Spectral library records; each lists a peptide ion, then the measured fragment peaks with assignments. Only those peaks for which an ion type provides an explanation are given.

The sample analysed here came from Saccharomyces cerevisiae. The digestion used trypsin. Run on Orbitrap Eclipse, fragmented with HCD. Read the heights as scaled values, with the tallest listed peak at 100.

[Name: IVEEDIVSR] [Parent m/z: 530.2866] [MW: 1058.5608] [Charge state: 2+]
[847.412] 100 <y7>
[185.164] 41 <a2>
[718.369] 21 <y6>
[946.482] 20 <y8>
[213.159] 17 <b2>
[589.324] 11 <y5>
[474.302] 9 <y4>
[175.117] 7 <y1>
$$$$
ID confidence: almost certain, 99%

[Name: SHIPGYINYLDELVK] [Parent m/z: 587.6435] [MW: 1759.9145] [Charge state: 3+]
[655.319] 100 <b6>
[338.181] 73 <b3>
[993.523] 66 <y8>
[603.331] 59 <y5>
[716.419] 51 <y6>
[879.470] 45 <y7>
[768.406] 24 <b7>
[225.096] 23 <b2>
$$$$
ID confidence: almost certain, 99%

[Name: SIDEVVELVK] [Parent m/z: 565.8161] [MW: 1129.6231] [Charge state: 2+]
[173.128] 100 <a2>
[930.512] 89 <y8>
[201.123] 20 <b2>
[587.375] 16 <y5>
[815.488] 14 <y7>
[686.444] 14 <y6>
[245.076] 10 <int(DE)>
[488.307] 8 <y4>
[316.150] 8 <b3>
[344.146] 7 <int(DEV)>
[229.118] 6 <int(ID)>
[359.265] 5 <y3>
[885.464] 4 <b8>
[445.193] 4 <b4>
[217.082] 4 <int(DE-CO)>
[443.216] 4 <int(DEVV)>
[246.183] 3 <y2>
[342.199] 3 <int(VEL)>
[328.184] 3 <int(EVV)>
$$$$
ID confidence: almost certain, 99%